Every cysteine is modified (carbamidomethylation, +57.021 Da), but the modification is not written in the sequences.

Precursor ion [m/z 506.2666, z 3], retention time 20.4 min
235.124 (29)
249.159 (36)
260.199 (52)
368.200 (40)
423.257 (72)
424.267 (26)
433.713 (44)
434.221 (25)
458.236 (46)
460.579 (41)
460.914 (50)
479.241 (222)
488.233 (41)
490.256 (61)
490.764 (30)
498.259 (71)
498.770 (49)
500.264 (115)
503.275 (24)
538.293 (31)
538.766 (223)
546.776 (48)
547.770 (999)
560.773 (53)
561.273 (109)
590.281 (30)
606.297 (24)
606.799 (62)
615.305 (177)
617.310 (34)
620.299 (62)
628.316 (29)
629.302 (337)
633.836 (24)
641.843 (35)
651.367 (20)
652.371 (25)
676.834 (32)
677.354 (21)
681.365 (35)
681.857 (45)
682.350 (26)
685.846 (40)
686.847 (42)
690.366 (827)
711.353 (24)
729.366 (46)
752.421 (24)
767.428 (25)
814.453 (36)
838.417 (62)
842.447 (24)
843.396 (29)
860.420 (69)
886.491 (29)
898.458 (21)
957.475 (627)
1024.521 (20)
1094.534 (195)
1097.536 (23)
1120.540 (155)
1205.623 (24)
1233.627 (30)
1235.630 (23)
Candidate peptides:
* HPNRPYTLDYIK - confident, 99%
Molecular formula: C70H105N19O19
Theoretical neutral mass: 1515.7834 Da
Explained intensity: 62%
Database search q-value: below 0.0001
Protein: Acetyl-coenzyme A carboxylase carboxyl transferase subunit alpha (accA, A0ABY0M121)
Residues: 64-75
Residues whose order the peaks leave open: N3-P5
Ion assignments:
260.199 → y2
368.200 → y6-NH3²⁺
423.257 → y3
433.713 → b7²⁺
458.236 → y7²⁺
460.579 → y11³⁺
460.914 → y11³⁺ 13C
488.233 → b4-NH3
490.256 → b8²⁺
498.259 → y8-NH3²⁺
500.264 → precursor-H2O³⁺
538.293 → y4
538.766 → b9-H2O²⁺
547.770 → b9²⁺
590.281 → int(PYTLD)
620.299 → b10-H2O²⁺
628.316 → int(PNRPY)
629.302 → b10²⁺
641.843 → y10²⁺
651.367 → y5
676.834 → b11-H2O²⁺
681.365 → y11-H2O²⁺
681.857 → y11-NH3²⁺
685.846 → b11²⁺
690.366 → y11²⁺
729.366 → int(PNRPYT)
752.421 → y6
898.458 → y7-NH3
1094.534 → b9

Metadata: The sample analysed here came from Flavobacterium sp. F52. Conditions of this sample: strain: DSM2064 (UW101); material: whole cells; medium: minimal A medium with xyloglucan. Enzyme: trypsin. These spectra were measured on Orbitrap Fusion.